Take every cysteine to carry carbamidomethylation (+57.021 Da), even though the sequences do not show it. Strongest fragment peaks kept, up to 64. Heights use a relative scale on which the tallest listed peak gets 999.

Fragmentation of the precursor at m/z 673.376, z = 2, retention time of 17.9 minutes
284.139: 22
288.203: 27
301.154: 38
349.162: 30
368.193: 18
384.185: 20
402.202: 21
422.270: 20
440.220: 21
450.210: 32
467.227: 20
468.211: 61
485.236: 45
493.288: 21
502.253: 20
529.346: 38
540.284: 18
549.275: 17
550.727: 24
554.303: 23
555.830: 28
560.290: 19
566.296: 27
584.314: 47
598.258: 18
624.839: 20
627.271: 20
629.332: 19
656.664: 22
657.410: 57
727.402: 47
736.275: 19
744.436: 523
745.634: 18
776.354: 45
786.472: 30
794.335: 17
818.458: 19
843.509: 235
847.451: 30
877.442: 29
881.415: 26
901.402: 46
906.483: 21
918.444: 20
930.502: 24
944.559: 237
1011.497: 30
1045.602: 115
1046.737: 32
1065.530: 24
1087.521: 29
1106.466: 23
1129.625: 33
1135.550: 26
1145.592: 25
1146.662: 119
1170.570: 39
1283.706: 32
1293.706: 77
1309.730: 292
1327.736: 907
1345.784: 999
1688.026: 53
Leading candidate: QATTTVSQQILR
Confidence in the match: confident, 99%
Modified residues: none
Share of listed intensity explained: 32%
Cleavages seen: 8 of 11
Labelled peaks: 288.20 (y2), 529.35 (y4), 657.41 (y5), 744.44 (y6), 843.51 (y7), 944.56 (y8), 1045.60 (y9), 1146.66 (y10), 301.15 (b3), 402.20 (b4), 727.40 (y6-NH3), 1129.63 (y10-NH3), 384.19 (b4-H2O), 485.24 (b5-H2O), 584.31 (b6-H2O)

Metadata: The sample is from Phytophthora nicotianae. Experimental condition: material: zoospore flagella membrane fraction; time: zoospore stage; medium: V8 liquid medium, then 2% water agar for 7 days, zoospores released in water; extract: membrane-enriched (Mem-PER), SDS-PAGE gel band in-gel tryptic digest. The digest was prepared with trypsin. Spectra were acquired on timsTOF Pro.